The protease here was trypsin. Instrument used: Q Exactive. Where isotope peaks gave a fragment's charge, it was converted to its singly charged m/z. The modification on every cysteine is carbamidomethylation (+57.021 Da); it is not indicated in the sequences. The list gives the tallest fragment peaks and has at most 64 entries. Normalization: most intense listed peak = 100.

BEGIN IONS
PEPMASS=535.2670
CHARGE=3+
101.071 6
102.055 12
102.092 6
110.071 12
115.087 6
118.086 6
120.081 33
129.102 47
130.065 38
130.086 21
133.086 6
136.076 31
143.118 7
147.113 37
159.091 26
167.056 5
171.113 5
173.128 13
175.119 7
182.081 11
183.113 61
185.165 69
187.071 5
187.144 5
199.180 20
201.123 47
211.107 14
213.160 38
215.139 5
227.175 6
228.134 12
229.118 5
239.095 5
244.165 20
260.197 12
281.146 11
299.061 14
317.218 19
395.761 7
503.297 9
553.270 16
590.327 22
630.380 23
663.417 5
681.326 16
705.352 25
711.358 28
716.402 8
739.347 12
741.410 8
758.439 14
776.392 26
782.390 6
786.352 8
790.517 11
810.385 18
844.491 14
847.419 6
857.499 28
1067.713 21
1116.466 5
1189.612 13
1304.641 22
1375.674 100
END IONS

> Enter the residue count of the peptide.
Residues: 14.

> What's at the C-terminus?
K, that is, lysine.

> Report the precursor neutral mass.
1602.779 Da, from (m/z − 1.00728) × 3.

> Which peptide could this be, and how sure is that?
EVADRWAADSWGLK - high, 99%

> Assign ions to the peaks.
ion	m/z
y12	1375.674
y1-H2O	129.102
a2	201.123
y1	147.113
imm. W	159.091
y7	776.392
y6	705.352
y11	1304.641
y5	590.327
y1-NH3	130.086
y3	317.218
b7-H2O	810.385
b5-H2O	553.270
b2-H2O	211.107
y10	1189.612
b6-H2O	739.347
y2	260.197
a1	102.055
y4	503.297
b2	229.118

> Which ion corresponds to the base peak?
Peak m/z 1375.674 -> y12: the last 12 residues (ADRWAADSWGLK), charge 1+.

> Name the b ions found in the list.
b2.

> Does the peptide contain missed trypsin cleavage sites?
1 missed, following R5.

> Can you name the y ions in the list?
y1, y2, y3, y4, y5, y6, y7, y10, y11 and y12.